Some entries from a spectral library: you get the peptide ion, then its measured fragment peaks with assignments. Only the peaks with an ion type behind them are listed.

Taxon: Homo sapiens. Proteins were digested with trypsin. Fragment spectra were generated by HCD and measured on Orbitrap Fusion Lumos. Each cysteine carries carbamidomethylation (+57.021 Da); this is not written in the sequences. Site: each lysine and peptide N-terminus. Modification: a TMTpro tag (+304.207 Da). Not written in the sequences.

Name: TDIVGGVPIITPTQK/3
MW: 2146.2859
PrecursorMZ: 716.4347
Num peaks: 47
171.113 6 int. TP-CO
183.149 45 int. PI-CO
187.144 2 int. IT-CO
199.108 4 int. TP
211.144 21 int. PI
215.139 5 int. IT
281.680 2 y2-NH3^2+
290.193 2 y2^2+
305.215 4 whole tag
312.192 2 int. ITP
324.228 15 int. PII
332.204 1 y3-NH3^2+
340.717 4 y3^2+
380.238 2 y4-H2O^2+
380.730 2 y4-NH3^2+
389.243 24 y4^2+
406.262 4 b1
425.276 10 int. PIIT
439.767 9 y5^2+
451.320 27 y1
487.304 2 y6-H2O^2+
521.290 21 b2
562.352 6 y2-NH3
579.379 18 y2
592.372 1 y8-H2O^2+
601.378 3 y8^2+
606.378 3 a3
634.374 32 b3
662.416 2 y3-H2O
680.427 16 y3
705.446 3 a4
733.442 28 b4
759.468 4 y4-H2O
760.455 2 y4-NH3
777.479 88 y4
790.463 11 b5
819.489 3 a6
847.484 90 b6
860.515 2 y5-H2O
878.526 32 y5
918.558 25 a7
946.552 100 b7
991.610 10 y6
1043.605 2 b8
1156.689 10 b9
1201.746 10 y8
1269.772 2 b10
P(correct): 99%

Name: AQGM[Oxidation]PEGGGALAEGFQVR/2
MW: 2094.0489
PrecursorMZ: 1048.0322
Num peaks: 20
175.119 44 y1
305.214 24 whole tag
348.257 15 a1
376.252 97 b1
476.316 24 a2
504.311 62 b2
561.332 60 b3
606.336 100 y5
644.370 74 b4-CH4SO
708.369 64 b4
735.378 13 y6
806.416 18 y7
870.463 13 b6-CH4SO
973.516 47 y9-NH3
1016.032 35 precursor-CH4SO^2+
1161.600 58 y12
1162.604 69 y12 iso1
1225.652 11 b11-CH4SO
1387.698 78 y14
1527.762 15 y16-CH4SO
P(correct): 99%